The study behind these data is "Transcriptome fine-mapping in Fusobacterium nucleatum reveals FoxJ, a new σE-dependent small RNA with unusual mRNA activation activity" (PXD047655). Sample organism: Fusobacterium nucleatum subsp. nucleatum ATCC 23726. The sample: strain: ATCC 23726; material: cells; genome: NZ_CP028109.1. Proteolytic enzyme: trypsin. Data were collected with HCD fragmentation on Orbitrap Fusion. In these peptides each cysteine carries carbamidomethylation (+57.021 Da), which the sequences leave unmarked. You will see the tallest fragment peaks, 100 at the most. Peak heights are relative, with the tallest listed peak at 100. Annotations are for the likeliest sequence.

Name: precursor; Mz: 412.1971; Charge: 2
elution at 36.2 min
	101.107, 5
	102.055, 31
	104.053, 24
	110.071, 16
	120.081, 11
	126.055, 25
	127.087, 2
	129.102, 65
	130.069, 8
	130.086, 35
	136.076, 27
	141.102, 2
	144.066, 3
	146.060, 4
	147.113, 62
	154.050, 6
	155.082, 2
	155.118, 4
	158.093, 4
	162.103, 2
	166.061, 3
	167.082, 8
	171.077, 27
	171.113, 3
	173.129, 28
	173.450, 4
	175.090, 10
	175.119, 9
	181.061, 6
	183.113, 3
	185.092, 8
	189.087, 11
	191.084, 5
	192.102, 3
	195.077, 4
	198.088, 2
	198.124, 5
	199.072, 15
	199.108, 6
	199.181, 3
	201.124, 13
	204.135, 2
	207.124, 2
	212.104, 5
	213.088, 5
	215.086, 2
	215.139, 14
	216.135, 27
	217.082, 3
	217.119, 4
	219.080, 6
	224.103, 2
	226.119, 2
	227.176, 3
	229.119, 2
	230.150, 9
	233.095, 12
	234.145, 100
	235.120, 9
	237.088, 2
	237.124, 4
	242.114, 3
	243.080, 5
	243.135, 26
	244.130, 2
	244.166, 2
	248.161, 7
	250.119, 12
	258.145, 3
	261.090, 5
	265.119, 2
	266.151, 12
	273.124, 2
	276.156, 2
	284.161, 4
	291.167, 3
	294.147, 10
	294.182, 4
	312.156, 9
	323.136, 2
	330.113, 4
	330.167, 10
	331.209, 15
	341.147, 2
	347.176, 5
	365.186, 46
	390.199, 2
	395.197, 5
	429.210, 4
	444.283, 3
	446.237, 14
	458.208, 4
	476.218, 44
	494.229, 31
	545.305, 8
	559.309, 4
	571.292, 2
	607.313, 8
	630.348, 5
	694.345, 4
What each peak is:
mz,ion
147.113,y1
234.145,y2
365.186,y3
494.229,y4
607.313,y5
694.345,y6
217.082,b2
330.167,b3
129.102,y1-H2O
130.086,y1-NH3
216.135,y2-H2O
217.119,y2-NH3
347.176,y3-H2O
476.218,y4-H2O
199.072,b2-H2O
312.156,b3-H2O
102.055,a1
189.087,a2
173.129,int(SL-CO)
183.113,int(SL-H2O)
191.084,int(MS-CO)
201.124,int(SL)
215.139,int(LE-CO)
219.080,int(MS)
233.095,int(EM-CO)
243.080,int(EM-H2O)
243.135,int(LE)
261.090,int(EM)
101.107,Imm-K
104.053,Imm-M
Call: ESLEMSK
Est. probability: 99%
Not ruled out: n/a
Chemical formula: C33H58N8O14S
Calculated mass: 822.3793 Da
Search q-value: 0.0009
Source protein: Hydrolase, alpha/beta domain protein (HMPREF0397_0973, D5RCN8)
Taxon: Fusobacterium nucleatum
Order not fixed by the main ion series: none